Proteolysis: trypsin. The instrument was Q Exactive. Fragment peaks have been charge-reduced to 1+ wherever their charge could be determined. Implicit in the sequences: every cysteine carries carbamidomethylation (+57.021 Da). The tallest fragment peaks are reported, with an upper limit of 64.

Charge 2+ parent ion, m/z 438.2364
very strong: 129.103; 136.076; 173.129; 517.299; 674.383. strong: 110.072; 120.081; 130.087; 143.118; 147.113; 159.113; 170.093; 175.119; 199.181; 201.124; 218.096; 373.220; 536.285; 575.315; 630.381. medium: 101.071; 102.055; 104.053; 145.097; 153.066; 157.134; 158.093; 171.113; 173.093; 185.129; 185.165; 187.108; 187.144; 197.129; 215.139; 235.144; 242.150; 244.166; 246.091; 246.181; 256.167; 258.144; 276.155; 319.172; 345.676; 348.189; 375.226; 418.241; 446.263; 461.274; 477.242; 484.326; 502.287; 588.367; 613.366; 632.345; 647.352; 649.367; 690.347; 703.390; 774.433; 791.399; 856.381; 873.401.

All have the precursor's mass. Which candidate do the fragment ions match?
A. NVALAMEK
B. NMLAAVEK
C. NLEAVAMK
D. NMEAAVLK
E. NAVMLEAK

The answer is NMLAAVEK, option B. b and y ions matched to peaks: 2 for A, 7 for B, 1 for C, 3 for D and 1 for E.

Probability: 0.99
Fragment assignments: 102.06 = immonium E, 104.05 = immonium M, 129.10 = y1-H2O, 130.09 = y1-NH3, 147.11 = y1, 218.10 = a2, 242.15 = internal-AAV, 246.09 = b2, 256.17 = internal-LAA, 258.14 = y2-H2O, 276.16 = y2, 375.23 = y3, 446.26 = y4, 517.30 = y5, 613.37 = y6-NH3, 630.38 = y6